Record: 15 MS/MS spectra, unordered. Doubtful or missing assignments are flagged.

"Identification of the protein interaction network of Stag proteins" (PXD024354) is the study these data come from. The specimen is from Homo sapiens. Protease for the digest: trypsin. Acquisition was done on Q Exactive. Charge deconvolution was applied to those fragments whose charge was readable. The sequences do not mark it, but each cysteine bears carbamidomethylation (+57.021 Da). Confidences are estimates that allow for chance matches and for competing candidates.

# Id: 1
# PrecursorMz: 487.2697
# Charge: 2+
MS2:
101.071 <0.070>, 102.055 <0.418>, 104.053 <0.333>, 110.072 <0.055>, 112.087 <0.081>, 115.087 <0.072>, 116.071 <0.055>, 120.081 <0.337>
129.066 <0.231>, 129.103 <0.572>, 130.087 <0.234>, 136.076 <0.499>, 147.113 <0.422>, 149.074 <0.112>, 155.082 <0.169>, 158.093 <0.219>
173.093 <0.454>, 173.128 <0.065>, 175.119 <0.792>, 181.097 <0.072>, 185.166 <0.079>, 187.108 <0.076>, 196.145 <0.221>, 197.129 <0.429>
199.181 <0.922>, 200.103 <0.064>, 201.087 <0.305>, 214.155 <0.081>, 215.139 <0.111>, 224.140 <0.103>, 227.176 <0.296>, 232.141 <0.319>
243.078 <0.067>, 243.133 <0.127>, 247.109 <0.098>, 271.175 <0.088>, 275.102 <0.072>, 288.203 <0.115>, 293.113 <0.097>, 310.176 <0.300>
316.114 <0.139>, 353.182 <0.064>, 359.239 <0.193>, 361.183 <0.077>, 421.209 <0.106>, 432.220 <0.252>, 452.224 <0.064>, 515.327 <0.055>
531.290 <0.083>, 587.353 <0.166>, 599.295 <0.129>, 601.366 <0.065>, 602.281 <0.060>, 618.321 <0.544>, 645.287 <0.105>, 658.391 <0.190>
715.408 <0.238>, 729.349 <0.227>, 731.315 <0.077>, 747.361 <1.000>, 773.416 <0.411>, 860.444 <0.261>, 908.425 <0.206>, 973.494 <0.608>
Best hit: ILESVAEGR (prob. 99%)
Modifications: none
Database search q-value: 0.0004
Source protein: Probable ATP-dependent RNA helicase DDX41 (DDX41, Q9UJV9)
Order not fixed by the main ion series: none
Peaks accounted for: imm(E) (102.055), imm(R-NH3) (112.087), y1-NH3 (158.093), y1 (175.119), a2 (199.181), b2 (227.176), y2 (232.141), y3 (361.183), y4 (432.220), y5 (531.290), y6 (618.321), y7-H2O (729.349), y7 (747.361), y8 (860.444)

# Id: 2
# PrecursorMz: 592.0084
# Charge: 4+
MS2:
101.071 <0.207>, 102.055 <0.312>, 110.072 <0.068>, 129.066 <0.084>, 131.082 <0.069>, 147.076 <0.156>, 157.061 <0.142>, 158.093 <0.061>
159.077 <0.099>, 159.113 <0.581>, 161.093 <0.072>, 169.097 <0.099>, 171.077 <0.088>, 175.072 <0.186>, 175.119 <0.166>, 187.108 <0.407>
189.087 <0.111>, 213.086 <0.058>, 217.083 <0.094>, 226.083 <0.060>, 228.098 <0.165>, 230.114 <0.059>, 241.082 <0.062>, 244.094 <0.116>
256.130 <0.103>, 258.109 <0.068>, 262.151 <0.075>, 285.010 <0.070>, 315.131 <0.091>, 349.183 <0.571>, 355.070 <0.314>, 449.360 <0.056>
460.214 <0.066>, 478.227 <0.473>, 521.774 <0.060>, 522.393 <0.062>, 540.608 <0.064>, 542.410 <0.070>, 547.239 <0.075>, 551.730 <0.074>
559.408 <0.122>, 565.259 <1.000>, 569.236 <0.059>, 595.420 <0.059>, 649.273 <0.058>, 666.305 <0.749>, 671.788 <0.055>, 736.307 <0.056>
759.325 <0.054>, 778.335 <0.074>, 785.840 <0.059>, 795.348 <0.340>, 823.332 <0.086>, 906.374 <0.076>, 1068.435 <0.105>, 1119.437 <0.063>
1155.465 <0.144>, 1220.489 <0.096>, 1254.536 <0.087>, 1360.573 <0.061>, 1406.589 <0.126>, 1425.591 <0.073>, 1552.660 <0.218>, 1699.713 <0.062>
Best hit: VSSSASSSSHHEASTQETSESSR (prob. 90%)
Modifications: none
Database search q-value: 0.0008
Source protein: Protein AF-17 (MLLT6, P55198)
Order not fixed by the main ion series: V1-S2, S3-A13, S14-Q16
Peaks accounted for: imm(Q) (101.071), imm(E) (102.055), imm(H) (110.072), int. SA-CO (131.082), int. SS-CO (147.076), int. SS-H2O (157.061), y1-NH3 (158.093), int. SA (159.077), a2 (159.113), int. ST-CO (161.093), b2-H2O (169.097), int. ST-H2O (171.077), int. SS (175.072), y1 (175.119), b2 (187.108), int. ST (189.087), int. SE (217.083), int. TQ (230.114), b3-H2O (256.130), int. QE (258.109), y2 (262.151), y3 (349.183), y4-H2O (460.214), y4 (478.227), y5 (565.259), y6-NH3 (649.273), y6 (666.305), b16 2+ (785.840), y7 (795.348), y8-NH3 (906.374), b13 (1254.536), b16-H2O (1552.660), b17 (1699.713)

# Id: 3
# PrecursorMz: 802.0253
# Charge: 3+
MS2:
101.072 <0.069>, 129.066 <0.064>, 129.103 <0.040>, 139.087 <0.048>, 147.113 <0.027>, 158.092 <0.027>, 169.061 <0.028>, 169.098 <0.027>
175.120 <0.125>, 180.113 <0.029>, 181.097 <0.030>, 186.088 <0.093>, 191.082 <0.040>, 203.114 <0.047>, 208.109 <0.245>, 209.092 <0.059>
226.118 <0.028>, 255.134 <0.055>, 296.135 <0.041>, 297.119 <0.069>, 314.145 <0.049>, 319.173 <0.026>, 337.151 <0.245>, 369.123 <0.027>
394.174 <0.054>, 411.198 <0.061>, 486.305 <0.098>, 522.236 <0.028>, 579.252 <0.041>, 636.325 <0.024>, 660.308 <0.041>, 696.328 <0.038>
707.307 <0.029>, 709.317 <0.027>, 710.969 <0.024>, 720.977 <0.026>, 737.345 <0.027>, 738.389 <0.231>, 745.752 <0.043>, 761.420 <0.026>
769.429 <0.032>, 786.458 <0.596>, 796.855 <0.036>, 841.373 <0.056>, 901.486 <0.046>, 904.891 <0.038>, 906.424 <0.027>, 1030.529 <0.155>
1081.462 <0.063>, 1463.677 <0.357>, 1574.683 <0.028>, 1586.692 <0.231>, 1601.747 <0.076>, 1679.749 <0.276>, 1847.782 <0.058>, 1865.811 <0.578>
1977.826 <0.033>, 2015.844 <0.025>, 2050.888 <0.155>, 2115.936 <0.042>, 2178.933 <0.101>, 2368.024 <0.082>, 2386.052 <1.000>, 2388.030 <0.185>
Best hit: QPQGQGESEGSSSDEDGSRPLTR (prob. 99%)
Modifications: none
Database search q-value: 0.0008
Source protein: Helicase SRCAP (SRCAP, Q6ZRS2)
Order not fixed by the main ion series: Q1-P2, G10-S11, S12-D14, G17-R19, L21-T22
Peaks accounted for: a1 (101.072), y1-NH3 (158.092), y1 (175.120), int. QG (186.088), b2-H2O (208.109), b2-NH3 (209.092), b2 (226.118), int. QGQ (314.145), b3-NH3 (337.151), b4-NH3 (394.174), b4 (411.198), y4 (486.305), b5-NH3 (522.236), b6-NH3 (579.252), y12 2+ (660.308), b7-H2O (707.307), y7-NH3 (769.429), y7 (786.458), y15 2+ (796.855), y8 (901.486), y17 2+ (904.891), y9 (1030.529), y21-NH3 2+ (1081.462), y14 (1463.677), y15-H2O (1574.683), y16 (1679.749), y18-H2O (1847.782), y18 (1865.811), b20 (2015.844), y20 (2050.888), y21 (2178.933)

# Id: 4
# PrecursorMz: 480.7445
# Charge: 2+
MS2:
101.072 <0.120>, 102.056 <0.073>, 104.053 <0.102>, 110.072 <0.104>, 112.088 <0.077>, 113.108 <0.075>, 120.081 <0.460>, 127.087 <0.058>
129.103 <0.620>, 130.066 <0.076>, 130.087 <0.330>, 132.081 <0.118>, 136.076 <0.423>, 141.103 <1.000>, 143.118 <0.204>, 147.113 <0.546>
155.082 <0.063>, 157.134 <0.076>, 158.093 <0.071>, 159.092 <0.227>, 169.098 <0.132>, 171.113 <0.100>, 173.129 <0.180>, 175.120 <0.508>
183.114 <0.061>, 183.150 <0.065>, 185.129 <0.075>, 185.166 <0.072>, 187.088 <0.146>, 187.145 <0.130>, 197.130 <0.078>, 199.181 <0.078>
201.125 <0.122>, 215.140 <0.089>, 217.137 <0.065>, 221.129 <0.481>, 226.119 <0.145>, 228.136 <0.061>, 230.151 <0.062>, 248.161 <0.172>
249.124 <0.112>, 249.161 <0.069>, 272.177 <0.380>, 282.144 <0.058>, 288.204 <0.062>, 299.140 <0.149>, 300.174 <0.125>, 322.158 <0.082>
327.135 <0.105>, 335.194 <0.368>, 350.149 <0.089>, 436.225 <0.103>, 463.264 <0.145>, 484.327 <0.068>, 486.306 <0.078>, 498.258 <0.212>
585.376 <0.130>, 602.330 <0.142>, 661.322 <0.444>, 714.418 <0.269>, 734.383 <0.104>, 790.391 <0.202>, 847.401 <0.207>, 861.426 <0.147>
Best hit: IWYYSTK (prob. 99%)
Modifications: none
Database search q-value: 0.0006
Source protein: Nucleosome-remodeling factor subunit BPTF (BPTF, Q12830)
Order not fixed by the main ion series: none
Peaks accounted for: y1-H2O (129.103), y1-NH3 (130.087), imm(Y) (136.076), y1 (147.113), imm(W) (159.092), y2-H2O (230.151), y2 (248.161), a2 (272.177), b2 (300.174), y5-H2O 2+ (322.158), y3 (335.194), y4 (498.258), y5 (661.322), y6 (847.401)

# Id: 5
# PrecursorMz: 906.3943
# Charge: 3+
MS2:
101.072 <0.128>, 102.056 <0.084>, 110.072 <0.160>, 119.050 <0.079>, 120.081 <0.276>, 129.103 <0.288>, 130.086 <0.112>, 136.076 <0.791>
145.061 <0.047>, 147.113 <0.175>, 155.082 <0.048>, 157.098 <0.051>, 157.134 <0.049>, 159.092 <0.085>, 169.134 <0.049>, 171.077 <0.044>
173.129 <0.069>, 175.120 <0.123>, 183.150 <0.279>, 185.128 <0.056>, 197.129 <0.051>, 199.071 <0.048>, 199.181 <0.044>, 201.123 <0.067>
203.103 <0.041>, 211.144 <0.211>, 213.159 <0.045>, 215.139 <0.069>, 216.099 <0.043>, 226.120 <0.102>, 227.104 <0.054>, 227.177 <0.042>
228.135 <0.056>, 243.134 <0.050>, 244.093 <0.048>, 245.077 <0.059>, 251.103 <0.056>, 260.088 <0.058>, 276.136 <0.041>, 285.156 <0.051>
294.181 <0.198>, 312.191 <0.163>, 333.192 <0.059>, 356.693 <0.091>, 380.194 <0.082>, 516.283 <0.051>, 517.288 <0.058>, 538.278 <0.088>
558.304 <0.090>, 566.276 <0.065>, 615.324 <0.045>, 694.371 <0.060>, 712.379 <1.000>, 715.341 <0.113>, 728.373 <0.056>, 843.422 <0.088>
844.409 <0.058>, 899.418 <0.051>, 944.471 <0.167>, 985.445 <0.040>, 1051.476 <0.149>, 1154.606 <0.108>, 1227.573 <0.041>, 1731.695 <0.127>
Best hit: KM(+15.99)TEEFDEDSGDYPLTMPGPQWK (prob. 90%)
Modifications: oxidation on M2
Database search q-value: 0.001
Source protein: Cohesin subunit SA-1 (STAG1, Q8WVM7)
Order not fixed by the main ion series: K1-M2, T3-Y13, P14-L15, P20-Q21
Peaks accounted for: imm(Q) (101.072), imm(E) (102.056), imm(F) (120.081), y1-H2O (129.103), y1-NH3 (130.086), imm(Y) (136.076), int. SG (145.061), y1 (147.113), int. PG (155.082), imm(W) (159.092), int. PL-CO (183.150), int. LT-H2O (197.129), int. PL (211.144), int. LT (215.139), int. PQ (226.120), int. DE (245.077), int. DSG (260.088), b2 (276.136), int. PLT-H2O (294.181), int. PLT (312.191), y2 (333.192), y6 2+ (356.693), int. PGPQ (380.194), y4 (558.304), int. PGPQW (566.276), y5 (615.324), y6 (712.379), y7 (843.422), y8 (944.471), y10 (1154.606)

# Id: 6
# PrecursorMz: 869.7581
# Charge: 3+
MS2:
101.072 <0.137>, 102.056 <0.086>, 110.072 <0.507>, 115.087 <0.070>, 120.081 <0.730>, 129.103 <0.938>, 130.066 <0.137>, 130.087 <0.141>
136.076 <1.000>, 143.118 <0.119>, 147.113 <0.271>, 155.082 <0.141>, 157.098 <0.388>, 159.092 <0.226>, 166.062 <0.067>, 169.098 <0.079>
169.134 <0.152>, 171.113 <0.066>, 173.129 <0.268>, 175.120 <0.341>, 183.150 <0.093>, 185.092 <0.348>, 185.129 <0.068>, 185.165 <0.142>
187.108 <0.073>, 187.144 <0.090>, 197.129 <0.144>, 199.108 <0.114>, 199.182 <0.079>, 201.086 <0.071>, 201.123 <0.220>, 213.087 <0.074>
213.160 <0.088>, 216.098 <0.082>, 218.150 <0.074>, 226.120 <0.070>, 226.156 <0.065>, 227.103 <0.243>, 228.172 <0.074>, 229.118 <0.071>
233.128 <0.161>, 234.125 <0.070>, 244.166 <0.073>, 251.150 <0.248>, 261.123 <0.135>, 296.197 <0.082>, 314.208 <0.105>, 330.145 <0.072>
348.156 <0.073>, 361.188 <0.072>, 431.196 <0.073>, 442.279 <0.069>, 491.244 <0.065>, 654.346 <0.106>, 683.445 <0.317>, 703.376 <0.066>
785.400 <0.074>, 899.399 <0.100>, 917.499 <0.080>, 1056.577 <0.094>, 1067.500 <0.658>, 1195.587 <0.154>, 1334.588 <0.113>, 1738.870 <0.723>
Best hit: SPYTLDSLYWSVKPASSSFGSEAK (prob. 90%)
Modifications: none
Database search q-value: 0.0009
Source protein: Ribosomal biogenesis protein LAS1L (LAS1L, Q9Y4W2)
Order not fixed by the main ion series: S1-P2, T4-V12, P14-F19, G20-E22
Peaks accounted for: imm(E) (102.056), imm(F) (120.081), y1-H2O (129.103), y1-NH3 (130.087), imm(Y) (136.076), y1 (147.113), a2 (157.098), imm(W) (159.092), b2 (185.092), y2-NH3 (201.123), y2 (218.150), b3-H2O (330.145), b3 (348.156), b4-H2O (431.196), y5 (491.244), y11 (1067.500), y12 (1195.587)

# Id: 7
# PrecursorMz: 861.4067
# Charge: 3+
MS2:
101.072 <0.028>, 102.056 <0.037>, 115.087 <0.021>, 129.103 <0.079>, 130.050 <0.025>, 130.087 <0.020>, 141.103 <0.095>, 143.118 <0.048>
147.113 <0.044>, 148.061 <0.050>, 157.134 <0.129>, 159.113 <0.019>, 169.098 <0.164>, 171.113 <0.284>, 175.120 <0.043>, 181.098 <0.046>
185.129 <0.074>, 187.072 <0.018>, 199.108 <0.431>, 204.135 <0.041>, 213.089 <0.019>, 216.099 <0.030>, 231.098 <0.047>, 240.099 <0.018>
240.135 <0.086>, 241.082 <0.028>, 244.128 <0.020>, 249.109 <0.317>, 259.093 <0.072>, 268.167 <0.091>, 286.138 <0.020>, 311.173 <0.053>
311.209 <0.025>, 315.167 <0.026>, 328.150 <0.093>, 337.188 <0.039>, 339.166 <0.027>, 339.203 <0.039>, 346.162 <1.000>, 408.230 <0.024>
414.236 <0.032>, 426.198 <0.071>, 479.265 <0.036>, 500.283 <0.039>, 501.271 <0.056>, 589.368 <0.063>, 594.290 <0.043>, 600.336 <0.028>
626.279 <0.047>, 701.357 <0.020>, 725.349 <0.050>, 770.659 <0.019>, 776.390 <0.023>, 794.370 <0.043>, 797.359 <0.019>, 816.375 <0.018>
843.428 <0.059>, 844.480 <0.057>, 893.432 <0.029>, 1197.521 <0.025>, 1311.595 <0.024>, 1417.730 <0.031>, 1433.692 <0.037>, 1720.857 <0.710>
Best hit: VAPAPAAADAEVEQTDAESKDAVPTE (prob. 60%)
Peaks accounted for: imm(Q) (101.072), imm(E) (102.056), y1-H2O (130.050), a2 (143.118), y1 (148.061), b2 (171.113), y2-H2O (231.098), int. APA (240.135), y2 (249.109), b3 (268.167), int. DAV (286.138), int. APAA (311.173), a4 (311.209), int. KDA (315.167), y3-H2O (328.150), int. APAP (337.188), b4 (339.203), y3 (346.162), int. KDAV (414.236), int. PAAAD (426.198), int. PAPAAA (479.265)

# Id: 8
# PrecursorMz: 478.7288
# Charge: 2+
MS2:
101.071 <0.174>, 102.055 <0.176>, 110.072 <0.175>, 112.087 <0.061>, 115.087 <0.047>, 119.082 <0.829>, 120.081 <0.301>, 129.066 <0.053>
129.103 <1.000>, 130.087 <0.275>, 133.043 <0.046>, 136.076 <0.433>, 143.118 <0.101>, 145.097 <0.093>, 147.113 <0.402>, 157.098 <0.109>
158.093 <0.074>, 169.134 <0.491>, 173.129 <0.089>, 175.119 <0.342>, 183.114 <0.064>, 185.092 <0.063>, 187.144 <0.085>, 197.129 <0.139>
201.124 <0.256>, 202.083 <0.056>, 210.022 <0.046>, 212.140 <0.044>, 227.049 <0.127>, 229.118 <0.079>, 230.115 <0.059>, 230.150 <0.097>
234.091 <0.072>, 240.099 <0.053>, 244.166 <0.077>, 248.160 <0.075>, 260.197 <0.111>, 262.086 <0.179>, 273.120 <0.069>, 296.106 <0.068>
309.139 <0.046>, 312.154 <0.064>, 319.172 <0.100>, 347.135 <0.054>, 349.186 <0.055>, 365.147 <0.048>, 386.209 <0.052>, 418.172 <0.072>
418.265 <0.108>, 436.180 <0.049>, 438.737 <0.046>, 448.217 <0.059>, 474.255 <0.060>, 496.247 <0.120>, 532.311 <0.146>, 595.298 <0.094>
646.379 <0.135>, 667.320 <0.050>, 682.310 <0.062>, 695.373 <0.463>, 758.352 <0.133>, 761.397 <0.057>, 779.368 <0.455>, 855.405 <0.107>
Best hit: TPTGFYDR (prob. 65%)
Peaks accounted for: imm(R-NH3) (112.087), imm(F) (120.081), imm(Y) (136.076), y1-NH3 (158.093), y1 (175.119), y2-NH3 (273.120), y3-NH3 (436.180), b6 (667.320), y6 (758.352), y7 (855.405)

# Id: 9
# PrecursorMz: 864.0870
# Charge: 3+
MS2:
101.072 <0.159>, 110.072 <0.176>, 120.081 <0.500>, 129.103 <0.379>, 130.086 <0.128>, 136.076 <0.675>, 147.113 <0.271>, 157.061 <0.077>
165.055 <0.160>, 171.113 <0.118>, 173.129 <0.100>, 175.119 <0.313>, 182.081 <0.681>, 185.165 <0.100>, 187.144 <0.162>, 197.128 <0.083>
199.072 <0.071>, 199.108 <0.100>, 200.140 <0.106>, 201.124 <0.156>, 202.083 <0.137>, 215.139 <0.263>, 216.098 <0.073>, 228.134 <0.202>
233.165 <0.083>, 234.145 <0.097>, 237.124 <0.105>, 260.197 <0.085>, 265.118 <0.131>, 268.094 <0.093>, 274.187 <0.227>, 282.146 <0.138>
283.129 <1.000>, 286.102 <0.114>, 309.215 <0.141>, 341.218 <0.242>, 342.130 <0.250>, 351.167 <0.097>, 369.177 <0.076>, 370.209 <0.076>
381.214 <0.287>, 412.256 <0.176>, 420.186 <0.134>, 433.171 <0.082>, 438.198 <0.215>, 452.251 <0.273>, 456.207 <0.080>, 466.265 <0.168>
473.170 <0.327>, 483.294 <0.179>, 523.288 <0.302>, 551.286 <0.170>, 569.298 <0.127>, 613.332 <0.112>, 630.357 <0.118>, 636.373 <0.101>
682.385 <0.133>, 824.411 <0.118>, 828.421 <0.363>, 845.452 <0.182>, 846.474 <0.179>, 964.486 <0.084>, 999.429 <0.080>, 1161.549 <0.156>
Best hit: SNSSGNLHMAGLTASPTPPSSSIITY (prob. 60%)
Peaks accounted for: imm(H) (110.072), imm(Y) (136.076), y1 (182.081), b2 (202.083), y2-H2O (265.118), int. PPS (282.146), y2 (283.129), int. PPSS (369.177), b5 (433.171), int. PPSSS (456.207), b10 (999.429)

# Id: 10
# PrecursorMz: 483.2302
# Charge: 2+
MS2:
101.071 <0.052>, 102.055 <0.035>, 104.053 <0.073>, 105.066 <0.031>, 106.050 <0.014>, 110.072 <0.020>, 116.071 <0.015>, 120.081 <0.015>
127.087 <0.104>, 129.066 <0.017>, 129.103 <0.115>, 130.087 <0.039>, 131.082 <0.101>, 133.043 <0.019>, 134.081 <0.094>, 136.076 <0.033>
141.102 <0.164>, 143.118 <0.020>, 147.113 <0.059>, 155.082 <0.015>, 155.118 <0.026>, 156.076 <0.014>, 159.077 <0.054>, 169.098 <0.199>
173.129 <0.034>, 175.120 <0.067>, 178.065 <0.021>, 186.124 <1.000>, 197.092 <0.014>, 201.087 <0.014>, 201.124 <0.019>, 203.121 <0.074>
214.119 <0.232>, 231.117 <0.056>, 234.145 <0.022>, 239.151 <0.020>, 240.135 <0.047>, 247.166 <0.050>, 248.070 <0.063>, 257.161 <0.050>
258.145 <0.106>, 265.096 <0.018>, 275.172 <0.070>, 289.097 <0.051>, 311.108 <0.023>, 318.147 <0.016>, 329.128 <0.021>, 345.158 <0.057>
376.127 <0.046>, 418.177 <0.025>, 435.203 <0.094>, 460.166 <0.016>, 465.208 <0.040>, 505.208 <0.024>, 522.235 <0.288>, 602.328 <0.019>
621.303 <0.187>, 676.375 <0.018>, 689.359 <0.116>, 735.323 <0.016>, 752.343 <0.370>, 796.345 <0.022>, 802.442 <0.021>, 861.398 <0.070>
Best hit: not identified

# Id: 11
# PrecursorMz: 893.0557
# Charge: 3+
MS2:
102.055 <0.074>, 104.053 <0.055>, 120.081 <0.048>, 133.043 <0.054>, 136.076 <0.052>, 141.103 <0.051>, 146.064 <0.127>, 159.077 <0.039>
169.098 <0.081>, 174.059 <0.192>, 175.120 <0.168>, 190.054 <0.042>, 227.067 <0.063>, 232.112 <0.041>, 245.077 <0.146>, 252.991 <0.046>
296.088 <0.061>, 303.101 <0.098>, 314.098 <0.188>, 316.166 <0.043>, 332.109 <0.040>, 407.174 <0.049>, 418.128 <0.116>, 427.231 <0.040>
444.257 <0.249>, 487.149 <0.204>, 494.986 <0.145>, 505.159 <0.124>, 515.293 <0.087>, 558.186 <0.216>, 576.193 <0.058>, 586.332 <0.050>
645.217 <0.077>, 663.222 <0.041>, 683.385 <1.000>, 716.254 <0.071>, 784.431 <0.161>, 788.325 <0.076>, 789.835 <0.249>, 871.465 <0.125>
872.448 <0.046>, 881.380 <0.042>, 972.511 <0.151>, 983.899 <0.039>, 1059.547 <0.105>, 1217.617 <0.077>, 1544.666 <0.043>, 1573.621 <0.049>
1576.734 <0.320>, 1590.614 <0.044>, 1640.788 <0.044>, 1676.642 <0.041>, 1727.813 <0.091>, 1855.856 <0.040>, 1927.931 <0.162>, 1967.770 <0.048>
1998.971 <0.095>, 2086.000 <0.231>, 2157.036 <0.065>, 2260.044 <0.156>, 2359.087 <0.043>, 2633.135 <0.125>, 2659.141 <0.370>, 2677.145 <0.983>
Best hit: none found

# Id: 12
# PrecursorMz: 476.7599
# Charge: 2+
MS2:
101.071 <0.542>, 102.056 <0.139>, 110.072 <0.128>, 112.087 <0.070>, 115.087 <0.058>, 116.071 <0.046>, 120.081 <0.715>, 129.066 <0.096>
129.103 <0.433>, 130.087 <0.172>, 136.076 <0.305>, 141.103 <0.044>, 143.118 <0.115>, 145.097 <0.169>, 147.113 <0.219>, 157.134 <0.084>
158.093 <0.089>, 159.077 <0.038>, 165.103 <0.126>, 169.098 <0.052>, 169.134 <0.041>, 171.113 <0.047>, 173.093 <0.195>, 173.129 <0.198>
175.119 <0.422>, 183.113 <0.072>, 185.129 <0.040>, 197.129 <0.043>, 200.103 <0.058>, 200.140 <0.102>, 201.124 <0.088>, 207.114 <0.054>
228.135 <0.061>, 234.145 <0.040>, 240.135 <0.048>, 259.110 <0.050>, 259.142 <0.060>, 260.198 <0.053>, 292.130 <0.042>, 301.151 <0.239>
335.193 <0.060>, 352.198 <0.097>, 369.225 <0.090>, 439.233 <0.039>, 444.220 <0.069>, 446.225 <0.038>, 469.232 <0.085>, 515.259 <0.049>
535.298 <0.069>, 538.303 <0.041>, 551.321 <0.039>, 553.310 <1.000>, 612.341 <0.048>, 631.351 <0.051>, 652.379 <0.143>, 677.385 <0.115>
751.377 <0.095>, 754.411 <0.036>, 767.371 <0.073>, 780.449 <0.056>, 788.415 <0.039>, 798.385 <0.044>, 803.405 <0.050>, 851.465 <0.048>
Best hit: no confident match

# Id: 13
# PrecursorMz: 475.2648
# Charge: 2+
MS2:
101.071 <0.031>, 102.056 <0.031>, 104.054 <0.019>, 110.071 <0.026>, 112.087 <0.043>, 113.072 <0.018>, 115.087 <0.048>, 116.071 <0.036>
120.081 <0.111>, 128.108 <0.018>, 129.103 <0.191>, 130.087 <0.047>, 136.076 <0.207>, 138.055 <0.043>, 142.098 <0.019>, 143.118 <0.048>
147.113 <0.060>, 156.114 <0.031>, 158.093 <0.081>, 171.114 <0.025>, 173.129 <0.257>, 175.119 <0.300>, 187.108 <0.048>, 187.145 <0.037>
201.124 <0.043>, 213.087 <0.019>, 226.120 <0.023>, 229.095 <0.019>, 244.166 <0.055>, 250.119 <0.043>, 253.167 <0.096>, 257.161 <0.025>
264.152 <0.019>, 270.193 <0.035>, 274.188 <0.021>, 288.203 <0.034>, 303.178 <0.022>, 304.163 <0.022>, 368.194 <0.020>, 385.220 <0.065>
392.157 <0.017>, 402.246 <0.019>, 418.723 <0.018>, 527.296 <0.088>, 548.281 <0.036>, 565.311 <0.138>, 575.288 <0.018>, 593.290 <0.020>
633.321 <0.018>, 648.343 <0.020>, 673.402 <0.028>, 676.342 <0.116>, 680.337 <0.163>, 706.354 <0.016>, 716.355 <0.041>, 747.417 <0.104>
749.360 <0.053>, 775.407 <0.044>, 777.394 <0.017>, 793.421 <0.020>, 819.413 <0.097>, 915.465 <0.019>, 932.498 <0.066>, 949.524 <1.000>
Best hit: LRDYQVR (prob. 95%)
Modifications: none
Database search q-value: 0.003
Source protein: SWI/SNF-related matrix-associated actin-dependent regulator of chromatin subfamily A member 5 (SMARCA5, O60264)
Order not fixed by the main ion series: none
Peaks accounted for: imm(Q) (101.071), imm(R-NH3) (112.087), imm(Y) (136.076), y1-NH3 (158.093), y1 (175.119), b2-NH3 (253.167), y2-NH3 (257.161), b2 (270.193), y2 (274.188), b3-NH3 (368.194), b3 (385.220), y3 (402.246), y6 2+ (418.723), b4 (548.281), y4 (565.311), a5 (648.343), b5 (676.342), y5 (680.337), a6 (747.417), b6 (775.407), y6-NH3 (819.413), precursor (949.524)

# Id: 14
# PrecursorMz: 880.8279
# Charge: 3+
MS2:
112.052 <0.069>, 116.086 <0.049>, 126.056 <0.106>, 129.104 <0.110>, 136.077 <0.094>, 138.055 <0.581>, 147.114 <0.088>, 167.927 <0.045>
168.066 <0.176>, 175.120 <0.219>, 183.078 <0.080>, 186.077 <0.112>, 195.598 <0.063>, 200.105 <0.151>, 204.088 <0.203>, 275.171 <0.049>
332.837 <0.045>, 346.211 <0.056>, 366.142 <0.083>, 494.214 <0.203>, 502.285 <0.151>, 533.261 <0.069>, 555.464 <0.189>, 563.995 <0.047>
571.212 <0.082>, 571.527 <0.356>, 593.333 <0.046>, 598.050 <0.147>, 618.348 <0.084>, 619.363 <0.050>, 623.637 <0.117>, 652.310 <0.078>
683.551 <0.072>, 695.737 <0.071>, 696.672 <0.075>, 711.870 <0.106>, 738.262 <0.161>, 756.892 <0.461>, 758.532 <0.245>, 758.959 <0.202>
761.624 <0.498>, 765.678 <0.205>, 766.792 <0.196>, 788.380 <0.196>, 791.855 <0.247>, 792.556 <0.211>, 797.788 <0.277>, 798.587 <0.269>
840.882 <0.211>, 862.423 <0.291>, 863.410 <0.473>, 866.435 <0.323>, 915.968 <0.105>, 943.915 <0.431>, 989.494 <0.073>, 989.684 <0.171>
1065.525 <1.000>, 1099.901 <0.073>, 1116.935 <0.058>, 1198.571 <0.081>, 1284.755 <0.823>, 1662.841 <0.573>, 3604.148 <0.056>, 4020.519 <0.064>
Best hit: unassigned

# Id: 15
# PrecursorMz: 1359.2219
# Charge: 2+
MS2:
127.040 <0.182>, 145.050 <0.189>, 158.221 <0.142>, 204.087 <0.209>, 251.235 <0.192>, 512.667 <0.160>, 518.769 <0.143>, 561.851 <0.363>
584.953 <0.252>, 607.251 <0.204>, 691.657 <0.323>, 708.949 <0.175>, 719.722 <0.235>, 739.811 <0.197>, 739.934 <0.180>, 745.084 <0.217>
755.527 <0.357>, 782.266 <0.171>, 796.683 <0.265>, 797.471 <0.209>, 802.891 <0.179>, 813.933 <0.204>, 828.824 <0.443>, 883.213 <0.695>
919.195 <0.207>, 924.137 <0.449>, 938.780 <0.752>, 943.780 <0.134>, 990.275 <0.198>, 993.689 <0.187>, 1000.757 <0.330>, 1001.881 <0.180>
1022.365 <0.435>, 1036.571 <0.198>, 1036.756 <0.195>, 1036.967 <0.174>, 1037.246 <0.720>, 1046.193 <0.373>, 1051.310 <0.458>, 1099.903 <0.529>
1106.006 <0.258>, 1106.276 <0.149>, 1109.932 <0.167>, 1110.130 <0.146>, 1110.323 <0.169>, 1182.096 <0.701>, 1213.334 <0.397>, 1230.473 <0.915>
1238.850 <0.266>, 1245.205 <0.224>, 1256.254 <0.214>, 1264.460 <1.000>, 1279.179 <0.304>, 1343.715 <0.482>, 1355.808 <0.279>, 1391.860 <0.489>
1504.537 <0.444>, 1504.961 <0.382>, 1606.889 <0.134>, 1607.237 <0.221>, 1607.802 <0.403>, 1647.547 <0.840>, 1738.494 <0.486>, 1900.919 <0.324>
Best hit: no confident match